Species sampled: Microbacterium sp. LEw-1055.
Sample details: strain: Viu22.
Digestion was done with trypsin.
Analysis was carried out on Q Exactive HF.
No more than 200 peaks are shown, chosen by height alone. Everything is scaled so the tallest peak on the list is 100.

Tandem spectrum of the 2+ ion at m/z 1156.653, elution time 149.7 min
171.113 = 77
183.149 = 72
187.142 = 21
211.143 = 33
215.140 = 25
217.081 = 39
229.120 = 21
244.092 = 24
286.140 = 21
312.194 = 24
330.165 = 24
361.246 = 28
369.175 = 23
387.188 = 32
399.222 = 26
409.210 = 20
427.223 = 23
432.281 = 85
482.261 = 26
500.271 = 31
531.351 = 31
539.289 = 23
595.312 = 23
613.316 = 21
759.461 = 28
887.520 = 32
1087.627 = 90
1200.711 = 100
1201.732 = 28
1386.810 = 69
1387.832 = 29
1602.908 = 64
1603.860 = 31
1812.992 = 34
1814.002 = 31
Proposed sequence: LGLDTPLSESVLTVQDIVATIK
Match confidence: 99%
Mods: none | Matched intensity: 78% | Measured neutral mass: 2311.291 Da | Order taken from the database: L1-G2, L3-D4, P6-L7, S8-E9, S10-V11, T13-V14, D16-I17, T20-K22
Assignments: b2 171.11, internal-PL-CO 183.15, internal-PL 211.14, internal-LT 215.14, internal-DT 217.08, internal-LD 229.12, internal-QD 244.09, internal-GLD 286.14, internal-TPL 312.19, internal-LDT 330.17, y3 361.25, internal-GLDT 387.19, b4 399.22, y4 432.28, b5-H2O 482.26, b5 500.27, y5 531.35, internal-PLSESV 613.32, y7 759.46, y8 887.52, y10 1087.63, y11 1200.71, y13 1386.81, y15 1602.91